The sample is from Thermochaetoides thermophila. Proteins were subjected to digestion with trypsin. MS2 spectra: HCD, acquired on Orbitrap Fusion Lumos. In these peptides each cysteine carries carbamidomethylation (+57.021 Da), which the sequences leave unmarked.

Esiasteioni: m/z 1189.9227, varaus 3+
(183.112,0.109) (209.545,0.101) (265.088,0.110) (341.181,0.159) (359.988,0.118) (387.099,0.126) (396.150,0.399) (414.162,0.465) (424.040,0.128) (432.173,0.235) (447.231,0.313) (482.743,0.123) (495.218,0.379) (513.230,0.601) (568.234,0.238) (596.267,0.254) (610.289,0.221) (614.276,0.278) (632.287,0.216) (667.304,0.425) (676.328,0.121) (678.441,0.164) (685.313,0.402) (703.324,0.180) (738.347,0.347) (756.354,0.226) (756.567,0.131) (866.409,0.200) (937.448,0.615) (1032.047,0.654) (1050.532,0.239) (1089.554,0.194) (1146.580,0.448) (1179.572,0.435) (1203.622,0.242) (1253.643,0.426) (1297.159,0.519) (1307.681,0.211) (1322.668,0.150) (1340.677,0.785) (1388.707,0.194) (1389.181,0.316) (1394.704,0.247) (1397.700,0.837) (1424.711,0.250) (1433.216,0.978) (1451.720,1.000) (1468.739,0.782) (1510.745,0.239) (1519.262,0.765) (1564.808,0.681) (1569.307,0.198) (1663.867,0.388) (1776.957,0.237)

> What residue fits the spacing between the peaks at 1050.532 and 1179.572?
The two peaks differ by 129.040; this matches glutamate (E), residue mass 129.043.

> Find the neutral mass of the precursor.
Using (m/z − 1.00728) × 3, the mass is 3566.746 Da.

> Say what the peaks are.
m/z 447.231: y5
m/z 610.289: y6
m/z 738.347: y7
m/z 866.409: y8
m/z 937.448: y9
m/z 1050.532: y10
m/z 1179.572: y11
m/z 1307.681: y12
m/z 1394.704: y13
m/z 1451.720: y14
m/z 1564.808: y15
m/z 1663.867: y16
m/z 1776.957: y17
m/z 1032.047: y21++
m/z 1089.554: y22++
m/z 1146.580: y23++
m/z 1253.643: y25++
m/z 1297.159: y26++
m/z 1340.677: y27++
m/z 1397.700: y28++
m/z 1433.216: y29++
m/z 1468.739: y30++
m/z 1519.262: y31++
m/z 432.173: b5
m/z 632.287: b7
m/z 703.324: b8
m/z 1388.707: y28-H2O++
m/z 1389.181: y28-NH3++
m/z 1424.711: y29-NH3++
m/z 1510.745: y31-NH3++
m/z 414.162: b5-H2O
m/z 513.230: b6-H2O
m/z 614.276: b7-H2O
m/z 685.313: b8-H2O
m/z 756.354: b9-H2O

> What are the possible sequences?
* DGTGTVTAANSSTLNDGASALVLGSKEIAQQYGAGSR - high, 99%

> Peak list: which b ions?
b5, b7 and b8.

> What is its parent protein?
acetyl-CoA C-acetyltransferase (CTHT_0034340, G0S665, Chaetomium thermophilum), residues 269 to 305.